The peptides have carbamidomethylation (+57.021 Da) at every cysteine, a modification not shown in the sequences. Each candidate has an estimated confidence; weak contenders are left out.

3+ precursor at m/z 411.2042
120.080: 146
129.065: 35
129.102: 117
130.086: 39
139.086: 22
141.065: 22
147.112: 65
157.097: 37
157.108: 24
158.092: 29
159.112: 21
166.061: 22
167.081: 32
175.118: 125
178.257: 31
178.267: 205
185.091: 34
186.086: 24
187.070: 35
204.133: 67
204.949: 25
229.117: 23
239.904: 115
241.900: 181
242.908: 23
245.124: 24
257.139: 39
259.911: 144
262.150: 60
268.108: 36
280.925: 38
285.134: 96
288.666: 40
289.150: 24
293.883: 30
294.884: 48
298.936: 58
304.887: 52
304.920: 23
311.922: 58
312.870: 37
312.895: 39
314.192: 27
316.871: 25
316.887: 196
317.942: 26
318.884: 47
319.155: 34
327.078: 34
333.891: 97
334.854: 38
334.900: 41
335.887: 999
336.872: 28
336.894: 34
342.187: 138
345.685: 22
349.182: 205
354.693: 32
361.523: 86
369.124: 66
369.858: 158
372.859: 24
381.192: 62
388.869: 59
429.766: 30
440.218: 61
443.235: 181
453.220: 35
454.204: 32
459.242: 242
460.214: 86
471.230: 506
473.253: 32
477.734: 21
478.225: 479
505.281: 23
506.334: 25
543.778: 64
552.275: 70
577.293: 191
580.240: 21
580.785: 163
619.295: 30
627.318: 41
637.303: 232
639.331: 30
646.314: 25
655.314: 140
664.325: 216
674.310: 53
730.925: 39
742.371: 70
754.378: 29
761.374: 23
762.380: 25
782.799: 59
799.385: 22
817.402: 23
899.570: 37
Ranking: {"RAGGEPSVESSR": "firm, 99%"}
Molecular formula: C48H82N18O20
Calculated mass: 1230.5953 Da
Precursor error: -3.7 ppm
Intensity explained: 37%
Backbone bonds with an ion: 8 of 11
Source protein: Dihydropyrimidinase-related protein 2 (DPYSL2, A0A096NCY3)
Residues: 88-99
Measured neutral mass: 1230.591 Da
Order not fixed by the main ion series: R1-G4
Explained peaks: 157.11 y1-H2O+ | 158.09 y1-NH3+ | 175.12 y1+ | 186.09 internal-AGG | 245.12 y2-NH3+ | 262.15 y2+ | 289.15 y5++ | 314.19 a4+ | 319.16 b7-H2O++ | 342.19 b4+ | 349.18 y3+ | 381.19 y7++ | 443.24 a5+ | 453.22 b5-H2O+ | 454.20 b5-NH3+ | 460.21 y4-H2O+ | 471.23 b5+ | 478.23 y4+ | 577.29 y5+ | 627.32 a7+ | 637.30 b7-H2O+ | 646.31 y6-H2O+ | 655.31 b7+ | 664.33 y6+ | 754.38 b8+ | 761.37 y7+

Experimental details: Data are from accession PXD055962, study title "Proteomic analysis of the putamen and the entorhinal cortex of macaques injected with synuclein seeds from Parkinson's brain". enzyme=trypsin. Instrument = Orbitrap Fusion Lumos; fragmentation = HCD.